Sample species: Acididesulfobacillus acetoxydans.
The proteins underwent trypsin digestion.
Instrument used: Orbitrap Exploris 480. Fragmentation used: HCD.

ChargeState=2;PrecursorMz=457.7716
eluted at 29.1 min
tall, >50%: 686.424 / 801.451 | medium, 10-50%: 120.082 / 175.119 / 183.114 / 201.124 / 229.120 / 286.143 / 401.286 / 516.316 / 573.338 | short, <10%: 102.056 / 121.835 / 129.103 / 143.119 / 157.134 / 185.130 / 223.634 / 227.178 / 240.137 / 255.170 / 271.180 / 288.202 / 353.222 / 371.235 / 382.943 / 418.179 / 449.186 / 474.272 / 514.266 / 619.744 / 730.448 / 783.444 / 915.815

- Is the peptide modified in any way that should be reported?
  No, none.

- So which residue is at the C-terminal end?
  R, that is, arginine.

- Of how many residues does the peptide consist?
  8 residues.

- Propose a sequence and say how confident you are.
  LDGLDILR
Confidence in the match: secure
Competing matches: none

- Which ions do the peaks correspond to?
  686.424 [y(6)], 801.451 [y(7)], 516.316 [y(4)], 201.124 [a(2)], 229.120 [b(2)], 401.286 [y(3)], 175.119 [y(1)], 286.143 [b(3)], 783.444 [y(7)-H2O], 227.178 [IL internal], 271.180 [y(2)-NH3], 288.202 [y(2)]

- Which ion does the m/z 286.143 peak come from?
  Peak m/z 286.143 -> b(3): the first 3 residues (LDG), charge 1+.

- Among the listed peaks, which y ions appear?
  y1, y2, y3, y4, y6 and y7.

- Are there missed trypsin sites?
  No site was missed.